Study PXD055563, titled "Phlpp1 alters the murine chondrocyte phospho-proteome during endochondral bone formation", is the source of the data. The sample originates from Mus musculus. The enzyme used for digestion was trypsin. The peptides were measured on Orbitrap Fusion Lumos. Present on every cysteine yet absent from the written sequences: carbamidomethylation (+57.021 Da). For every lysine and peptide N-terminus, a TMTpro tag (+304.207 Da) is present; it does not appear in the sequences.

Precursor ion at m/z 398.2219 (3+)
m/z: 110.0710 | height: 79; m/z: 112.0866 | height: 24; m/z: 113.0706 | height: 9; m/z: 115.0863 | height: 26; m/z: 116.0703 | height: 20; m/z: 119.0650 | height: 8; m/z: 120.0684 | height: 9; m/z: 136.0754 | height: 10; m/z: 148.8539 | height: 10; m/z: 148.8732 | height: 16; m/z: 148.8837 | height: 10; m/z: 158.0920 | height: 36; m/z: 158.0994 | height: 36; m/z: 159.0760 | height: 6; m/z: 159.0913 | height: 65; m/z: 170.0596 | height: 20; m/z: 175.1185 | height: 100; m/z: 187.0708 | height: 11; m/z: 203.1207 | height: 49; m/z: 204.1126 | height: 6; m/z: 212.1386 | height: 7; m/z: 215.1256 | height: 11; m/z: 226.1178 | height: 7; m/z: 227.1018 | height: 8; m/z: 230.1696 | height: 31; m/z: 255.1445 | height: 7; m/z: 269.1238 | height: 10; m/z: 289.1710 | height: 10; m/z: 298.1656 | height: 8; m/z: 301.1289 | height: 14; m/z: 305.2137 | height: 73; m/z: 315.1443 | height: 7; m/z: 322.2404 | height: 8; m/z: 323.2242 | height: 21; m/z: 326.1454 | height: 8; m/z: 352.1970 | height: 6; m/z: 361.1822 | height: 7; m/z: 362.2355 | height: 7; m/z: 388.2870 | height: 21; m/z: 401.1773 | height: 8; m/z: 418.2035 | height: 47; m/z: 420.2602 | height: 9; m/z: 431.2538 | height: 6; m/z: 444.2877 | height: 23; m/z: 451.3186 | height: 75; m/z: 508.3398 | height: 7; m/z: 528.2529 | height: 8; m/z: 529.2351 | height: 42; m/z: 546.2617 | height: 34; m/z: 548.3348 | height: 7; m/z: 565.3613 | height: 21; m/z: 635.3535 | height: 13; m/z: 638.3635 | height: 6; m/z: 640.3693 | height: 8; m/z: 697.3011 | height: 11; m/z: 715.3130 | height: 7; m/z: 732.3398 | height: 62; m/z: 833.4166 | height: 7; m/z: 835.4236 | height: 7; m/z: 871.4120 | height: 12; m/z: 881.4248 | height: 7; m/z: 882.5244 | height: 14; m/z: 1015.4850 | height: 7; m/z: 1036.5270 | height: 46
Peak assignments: 112.0866 = imm. R-NH3, 158.0920 = y1-NH3, 159.0913 = imm. W, 175.1185 = y1, 305.2137 = cleaved tag, 361.1822 = y3, 401.1773 = y4-NH3, 418.2035 = y4, 528.2529 = y5-H2O, 529.2351 = y5-NH3, 546.2617 = y5, 715.3130 = y6-NH3, 732.3398 = y6
Call: RWQGGER 99%
PTMs: only the fixed ones
Elemental formula: C45[13C]7H82N16[15N]2O14
Error: +0.4 ppm
Matched intensity: 39%
Cleavages seen: 5 of 6
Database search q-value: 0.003
Organism: Mus musculus
Residues whose order the peaks leave open: G5-E6